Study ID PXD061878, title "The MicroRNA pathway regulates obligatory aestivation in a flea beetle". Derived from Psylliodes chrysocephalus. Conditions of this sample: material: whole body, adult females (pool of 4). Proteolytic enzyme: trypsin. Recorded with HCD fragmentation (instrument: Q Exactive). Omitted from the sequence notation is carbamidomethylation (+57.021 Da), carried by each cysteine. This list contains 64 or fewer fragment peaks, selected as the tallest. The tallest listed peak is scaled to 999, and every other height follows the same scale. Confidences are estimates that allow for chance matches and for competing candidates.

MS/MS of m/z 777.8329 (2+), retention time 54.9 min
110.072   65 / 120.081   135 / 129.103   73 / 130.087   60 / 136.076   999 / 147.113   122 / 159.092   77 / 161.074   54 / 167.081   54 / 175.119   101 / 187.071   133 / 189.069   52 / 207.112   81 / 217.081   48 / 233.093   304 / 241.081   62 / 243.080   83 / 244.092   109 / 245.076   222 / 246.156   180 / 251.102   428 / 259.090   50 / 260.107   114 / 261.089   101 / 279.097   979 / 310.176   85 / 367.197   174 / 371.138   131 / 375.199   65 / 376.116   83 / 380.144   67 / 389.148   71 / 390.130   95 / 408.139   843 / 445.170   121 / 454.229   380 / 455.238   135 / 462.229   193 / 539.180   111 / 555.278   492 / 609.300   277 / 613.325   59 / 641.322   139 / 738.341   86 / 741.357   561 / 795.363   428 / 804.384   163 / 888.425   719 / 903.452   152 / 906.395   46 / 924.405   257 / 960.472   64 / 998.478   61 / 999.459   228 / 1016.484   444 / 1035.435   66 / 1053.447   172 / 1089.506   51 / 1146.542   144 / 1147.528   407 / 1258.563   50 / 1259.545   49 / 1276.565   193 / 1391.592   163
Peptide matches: {"YDEMQFWTSGYK": 0.99}
Mods: none | Chemical formula: C72H95N15O22S | Calculated mass: 1553.6497 Da | Precursor error: +1.0 ppm | Share of listed intensity explained: 69% | Backbone bonds with an ion: 11 of 11 | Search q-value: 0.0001 | Protein: C-type lectin domain-containing protein (PSYICH_LOCUS7453, A0A9P0CV82) | Protein positions: 91-102 | Order not shown by the fragments: none
What each peak is: 120.081: immonium F | 129.103: y1-H2O | 130.087: y1-NH3 | 136.076: immonium Y | 147.113: y1 | 159.092: immonium W | 217.081: int DE-CO | 245.076: int DE | 251.102: a2 | 260.107: int MQ | 261.089: b2-H2O | 279.097: b2 | 310.176: y2 | 367.197: y3 | 371.138: int EMQ-H2O | 376.116: int DEM | 380.144: a3 | 389.148: int EMQ | 390.130: b3-H2O | 408.139: b3 | 454.229: y4 | 539.180: b4 | 555.278: y5 | 741.357: y6 | 888.425: y7 | 998.478: y8-H2O | 999.459: y8-NH3 | 1016.484: y8 | 1147.528: y9 | 1258.563: y10-H2O | 1259.545: y10-NH3 | 1276.565: y10 | 1391.592: y11